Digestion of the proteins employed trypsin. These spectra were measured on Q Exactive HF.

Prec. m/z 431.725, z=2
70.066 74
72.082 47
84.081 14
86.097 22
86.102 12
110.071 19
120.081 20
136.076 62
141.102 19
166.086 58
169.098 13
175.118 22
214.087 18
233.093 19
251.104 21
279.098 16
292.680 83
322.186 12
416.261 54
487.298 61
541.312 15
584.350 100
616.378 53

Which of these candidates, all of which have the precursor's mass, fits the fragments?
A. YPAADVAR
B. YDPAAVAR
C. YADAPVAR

Candidate B, YDPAAVAR.

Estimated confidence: 99%
Annotated peaks: {"70.07": "imm(P)", "72.08": "imm(V)", "136.08": "imm(Y)", "141.10": "PA-CO internal", "169.10": "PA internal", "175.12": "y1", "251.10": "a2", "279.10": "b2", "292.68": "y6 2+", "416.26": "y4", "487.30": "y5", "584.35": "y6"}